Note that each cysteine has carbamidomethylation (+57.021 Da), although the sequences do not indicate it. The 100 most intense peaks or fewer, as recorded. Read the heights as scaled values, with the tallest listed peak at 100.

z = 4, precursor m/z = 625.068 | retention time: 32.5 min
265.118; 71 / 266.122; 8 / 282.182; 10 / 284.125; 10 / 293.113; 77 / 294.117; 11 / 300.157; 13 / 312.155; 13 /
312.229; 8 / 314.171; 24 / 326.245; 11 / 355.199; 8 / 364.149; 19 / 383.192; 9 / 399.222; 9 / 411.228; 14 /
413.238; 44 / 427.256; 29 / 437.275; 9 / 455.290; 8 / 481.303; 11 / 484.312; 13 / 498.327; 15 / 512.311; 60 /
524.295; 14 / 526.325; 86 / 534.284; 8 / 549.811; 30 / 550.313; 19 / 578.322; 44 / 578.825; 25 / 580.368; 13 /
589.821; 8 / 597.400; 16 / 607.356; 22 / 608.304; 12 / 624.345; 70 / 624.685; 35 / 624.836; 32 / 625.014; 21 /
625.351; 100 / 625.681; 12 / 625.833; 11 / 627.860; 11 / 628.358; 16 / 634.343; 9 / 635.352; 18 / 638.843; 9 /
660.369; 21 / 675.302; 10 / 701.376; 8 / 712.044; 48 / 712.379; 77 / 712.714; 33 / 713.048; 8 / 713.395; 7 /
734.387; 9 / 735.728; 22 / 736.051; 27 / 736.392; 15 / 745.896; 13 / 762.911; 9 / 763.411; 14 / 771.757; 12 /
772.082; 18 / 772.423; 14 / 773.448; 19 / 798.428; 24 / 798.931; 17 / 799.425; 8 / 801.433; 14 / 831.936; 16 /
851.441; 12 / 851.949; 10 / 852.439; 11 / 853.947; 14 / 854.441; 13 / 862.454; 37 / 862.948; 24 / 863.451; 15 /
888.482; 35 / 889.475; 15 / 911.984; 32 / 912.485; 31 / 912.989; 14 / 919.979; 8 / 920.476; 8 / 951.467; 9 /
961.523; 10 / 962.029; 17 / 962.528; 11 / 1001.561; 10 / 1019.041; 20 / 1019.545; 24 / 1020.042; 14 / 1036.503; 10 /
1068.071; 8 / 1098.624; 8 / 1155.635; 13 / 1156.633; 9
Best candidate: no reliable match

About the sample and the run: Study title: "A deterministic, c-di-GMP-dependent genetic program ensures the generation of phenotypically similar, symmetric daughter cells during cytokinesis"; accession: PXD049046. Sample: Myxococcus xanthus. Sample details: material: cells; treatment: biotin 100 µM and cephalexin 35 µg/ml; time: 4 h; medium: 1% CTT liquid medium; extract: streptavidin enrichment of biotinylated proteins, on-bead tryptic digest. The proteins had been digested by trypsin. How were the spectra acquired? On Orbitrap Exploris 480, using HCD.